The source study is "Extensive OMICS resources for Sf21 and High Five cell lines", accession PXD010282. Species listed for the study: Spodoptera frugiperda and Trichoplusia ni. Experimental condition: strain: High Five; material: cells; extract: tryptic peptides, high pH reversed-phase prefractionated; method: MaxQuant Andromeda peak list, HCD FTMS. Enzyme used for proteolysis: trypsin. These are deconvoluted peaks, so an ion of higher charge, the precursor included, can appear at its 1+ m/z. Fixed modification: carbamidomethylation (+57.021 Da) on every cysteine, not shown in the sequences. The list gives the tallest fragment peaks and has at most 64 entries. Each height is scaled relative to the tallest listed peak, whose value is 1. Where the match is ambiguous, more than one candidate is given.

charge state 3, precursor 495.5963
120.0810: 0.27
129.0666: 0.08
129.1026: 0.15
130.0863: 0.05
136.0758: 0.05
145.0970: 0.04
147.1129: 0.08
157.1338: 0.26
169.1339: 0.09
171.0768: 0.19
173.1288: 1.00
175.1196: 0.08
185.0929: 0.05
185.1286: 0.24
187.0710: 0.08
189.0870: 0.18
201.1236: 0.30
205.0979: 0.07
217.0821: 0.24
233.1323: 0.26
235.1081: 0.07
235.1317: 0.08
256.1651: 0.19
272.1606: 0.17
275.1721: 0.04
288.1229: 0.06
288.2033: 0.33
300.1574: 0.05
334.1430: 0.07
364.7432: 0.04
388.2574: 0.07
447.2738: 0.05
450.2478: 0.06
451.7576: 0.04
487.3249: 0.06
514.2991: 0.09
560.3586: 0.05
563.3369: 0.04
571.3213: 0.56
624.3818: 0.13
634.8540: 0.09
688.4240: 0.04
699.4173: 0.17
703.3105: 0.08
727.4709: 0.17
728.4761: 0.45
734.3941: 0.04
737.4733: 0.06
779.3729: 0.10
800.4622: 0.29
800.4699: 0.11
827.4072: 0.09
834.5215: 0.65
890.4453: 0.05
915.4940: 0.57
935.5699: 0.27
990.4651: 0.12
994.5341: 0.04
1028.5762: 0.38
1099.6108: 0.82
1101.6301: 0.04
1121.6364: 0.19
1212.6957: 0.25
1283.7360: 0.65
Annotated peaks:
ion	m/z
imm F	120.0810
y1-18	129.1026
y1-17	130.0863
y1	147.1129
a2	189.0870
b2	217.0821
y2	275.1721
internal-FGE	334.1430
y3	388.2574
internal-PLHV	447.2738
y4	487.3249
internal-PLHVL	560.3586
y5	624.3818
y11(2+)	634.8540
y6	737.4733
y7	834.5215
y8	935.5699
y10	1121.6364
Best hit: TDFGETPLHVLQK
Conf.: 0.99
Theoretical neutral mass: 1483.7671 Da; Precursor mass error: -0.0 ppm; Neutral mass: 1483.767 Da; Stretches of unproven order: T1-D2, G4-E5